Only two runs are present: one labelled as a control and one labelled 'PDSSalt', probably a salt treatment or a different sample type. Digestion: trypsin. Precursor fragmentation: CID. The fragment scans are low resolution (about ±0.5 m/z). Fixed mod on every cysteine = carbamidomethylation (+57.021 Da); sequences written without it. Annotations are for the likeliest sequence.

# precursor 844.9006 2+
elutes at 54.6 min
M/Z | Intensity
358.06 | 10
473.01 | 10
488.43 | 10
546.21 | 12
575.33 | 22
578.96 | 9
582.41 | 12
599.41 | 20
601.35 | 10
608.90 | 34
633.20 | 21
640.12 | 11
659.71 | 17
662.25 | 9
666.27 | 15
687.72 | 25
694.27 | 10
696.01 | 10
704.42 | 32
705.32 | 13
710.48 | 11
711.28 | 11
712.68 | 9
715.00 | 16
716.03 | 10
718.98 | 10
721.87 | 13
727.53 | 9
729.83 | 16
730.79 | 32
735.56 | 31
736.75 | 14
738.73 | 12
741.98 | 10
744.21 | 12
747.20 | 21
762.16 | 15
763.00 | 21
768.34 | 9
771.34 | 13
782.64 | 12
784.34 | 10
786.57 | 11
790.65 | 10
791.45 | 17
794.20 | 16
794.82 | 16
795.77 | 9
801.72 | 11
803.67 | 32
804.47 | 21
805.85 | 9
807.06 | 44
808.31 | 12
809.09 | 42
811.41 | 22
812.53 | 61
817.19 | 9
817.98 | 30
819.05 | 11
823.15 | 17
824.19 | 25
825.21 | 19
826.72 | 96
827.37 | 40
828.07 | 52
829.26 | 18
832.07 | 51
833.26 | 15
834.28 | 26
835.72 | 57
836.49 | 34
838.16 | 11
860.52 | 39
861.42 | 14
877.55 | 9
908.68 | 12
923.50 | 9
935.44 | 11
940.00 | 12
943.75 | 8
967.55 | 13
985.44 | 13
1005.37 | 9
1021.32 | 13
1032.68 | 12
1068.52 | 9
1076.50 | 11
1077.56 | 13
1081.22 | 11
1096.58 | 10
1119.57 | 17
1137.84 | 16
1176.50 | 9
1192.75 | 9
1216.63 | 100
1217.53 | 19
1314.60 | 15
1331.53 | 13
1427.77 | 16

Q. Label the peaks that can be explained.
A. 575.33 y5, 704.42 y6, 803.67 y7, 860.52 y8, 1032.68 y10, 1119.57 y11, 1216.63 y12, 608.90 y12 2+, 1331.53 y13, 730.79 y14 2+, 985.44 b10, 1314.60 b13, 1427.77 b14, 488.43 y4 or y9 2+, 835.72 prec-H2O 2+, 705.32 y6 M+1, 804.47 y7 M+1, 861.42 y8 M+1, 1217.53 y12 M+1

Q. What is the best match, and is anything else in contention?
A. VEEDPSGDGVESLISR [0.99]

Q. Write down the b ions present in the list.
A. b10, b13 and b14.

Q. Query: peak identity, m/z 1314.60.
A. Identity of m/z 1314.60: b13 - the first 13 residues (VEEDPSGDGVESL), charge 1+.

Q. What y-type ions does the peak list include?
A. y5, y6, y7, y8, y10, y11, y12, y13 and y14.

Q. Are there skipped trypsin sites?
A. Missed cleavages: none.